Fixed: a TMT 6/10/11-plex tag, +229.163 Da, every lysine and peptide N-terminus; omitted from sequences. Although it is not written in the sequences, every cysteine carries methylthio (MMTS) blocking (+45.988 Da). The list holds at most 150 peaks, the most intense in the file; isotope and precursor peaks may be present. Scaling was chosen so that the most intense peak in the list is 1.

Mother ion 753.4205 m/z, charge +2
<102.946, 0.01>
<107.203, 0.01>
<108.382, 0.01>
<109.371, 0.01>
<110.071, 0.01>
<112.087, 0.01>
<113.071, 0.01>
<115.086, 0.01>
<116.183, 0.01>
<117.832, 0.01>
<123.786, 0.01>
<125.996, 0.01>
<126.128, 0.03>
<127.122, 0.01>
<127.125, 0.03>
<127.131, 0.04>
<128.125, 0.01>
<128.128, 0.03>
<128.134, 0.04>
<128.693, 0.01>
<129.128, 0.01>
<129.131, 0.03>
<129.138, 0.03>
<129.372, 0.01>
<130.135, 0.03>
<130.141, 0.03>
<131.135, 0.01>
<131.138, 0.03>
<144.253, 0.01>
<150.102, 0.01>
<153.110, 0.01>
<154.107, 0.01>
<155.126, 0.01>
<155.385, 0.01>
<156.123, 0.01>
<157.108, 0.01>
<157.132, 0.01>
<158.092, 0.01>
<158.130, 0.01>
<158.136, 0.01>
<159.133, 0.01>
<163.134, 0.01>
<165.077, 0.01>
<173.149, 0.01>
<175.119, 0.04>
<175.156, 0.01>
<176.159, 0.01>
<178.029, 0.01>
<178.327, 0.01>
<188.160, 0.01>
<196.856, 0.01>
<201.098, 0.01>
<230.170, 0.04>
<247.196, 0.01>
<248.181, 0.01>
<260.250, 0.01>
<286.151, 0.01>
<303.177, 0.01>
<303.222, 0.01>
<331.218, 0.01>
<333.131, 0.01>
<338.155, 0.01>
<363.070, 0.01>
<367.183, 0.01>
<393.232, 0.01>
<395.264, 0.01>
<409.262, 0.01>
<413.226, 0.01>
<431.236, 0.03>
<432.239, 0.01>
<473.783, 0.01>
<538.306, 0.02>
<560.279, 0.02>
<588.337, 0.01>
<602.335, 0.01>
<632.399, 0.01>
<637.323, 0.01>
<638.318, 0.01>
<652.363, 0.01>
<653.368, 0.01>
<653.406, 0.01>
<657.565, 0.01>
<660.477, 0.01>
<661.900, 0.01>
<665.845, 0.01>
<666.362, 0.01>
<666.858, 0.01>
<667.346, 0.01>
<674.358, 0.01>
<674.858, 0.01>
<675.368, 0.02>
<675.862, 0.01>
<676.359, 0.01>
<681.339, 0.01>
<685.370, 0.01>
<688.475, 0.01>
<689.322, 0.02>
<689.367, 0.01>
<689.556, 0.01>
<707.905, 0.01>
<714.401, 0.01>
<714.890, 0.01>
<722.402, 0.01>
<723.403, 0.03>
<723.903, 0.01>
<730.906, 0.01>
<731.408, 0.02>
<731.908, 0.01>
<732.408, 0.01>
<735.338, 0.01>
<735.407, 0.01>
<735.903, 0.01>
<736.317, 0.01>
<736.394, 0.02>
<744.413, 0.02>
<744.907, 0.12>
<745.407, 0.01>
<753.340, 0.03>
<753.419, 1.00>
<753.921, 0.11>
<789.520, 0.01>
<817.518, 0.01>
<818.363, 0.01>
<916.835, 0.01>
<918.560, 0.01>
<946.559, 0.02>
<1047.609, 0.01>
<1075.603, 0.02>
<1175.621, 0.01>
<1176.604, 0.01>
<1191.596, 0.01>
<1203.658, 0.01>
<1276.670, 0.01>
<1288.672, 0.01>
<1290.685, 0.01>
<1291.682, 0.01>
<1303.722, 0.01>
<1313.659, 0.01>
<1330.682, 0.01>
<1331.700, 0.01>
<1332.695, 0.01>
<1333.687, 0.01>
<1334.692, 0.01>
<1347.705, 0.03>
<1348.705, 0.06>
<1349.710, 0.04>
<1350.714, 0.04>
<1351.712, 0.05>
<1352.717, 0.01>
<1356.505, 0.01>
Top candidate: TKEEEQQR
How sure: high
Modified residues: only the fixed ones
Molecular formula: C57[13C]8H110N16[15N]2O22
Monoisotopic mass: 1504.8251 Da
Measured neutral mass: 1504.826 Da
Residues whose order the peaks leave open: none
Labelled peaks: 112.087 [R-NH3 immonium] | 126.128 [tag reporter] | 127.122 [tag reporter] | 127.125 [tag reporter] | 127.131 [tag reporter] | 128.125 [tag reporter] | 128.128 [tag reporter] | 128.134 [tag reporter] | 129.128 [tag reporter] | 129.131 [tag reporter] | 129.138 [tag reporter] | 130.135 [tag reporter] | 130.141 [tag reporter] | 131.135 [tag reporter] | 131.138 [tag reporter] | 157.108 [y1-H2O] | 158.092 [y1-NH3] | 175.119 [y1] | 230.170 [intact tag] | 286.151 [y2-NH3] | 303.177 [y2] | 303.222 [a1] | 331.218 [b1] | 413.226 [y3-H2O] | 431.236 [y3] | 432.239 [y3 M+1] | 473.783 [b4++] | 538.306 [b5++] | 560.279 [y4] | 602.335 [b6++] | 660.477 [a2] | 666.362 [b7++] | 666.858 [b7++ M+1] | 688.475 [b2] | 689.322 [y5] | 744.413 [p-H2O++] | 744.907 [p-NH3++] | 745.407 [p-NH3++ M+1] | 753.419 [p++] | 753.921 [p++ M+1] | 789.520 [a3] | 817.518 [b3] | 818.363 [y6] | 918.560 [a4] | 946.559 [b4] | 1047.609 [a5] | 1075.603 [b5] | 1175.621 [y7] | 1203.658 [b6]

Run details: Sample from Mus musculus. Recorded for this sample: strain: C57BL/6J; material: quadriceps muscle; extract: TiO2 phosphopeptide enrichment (acetyl-lysine flow-through); sex: male; mixed groups: young, aged, aged + Corylin, pooled reference. Digestion was done with trypsin. Data were collected on Orbitrap Fusion Lumos.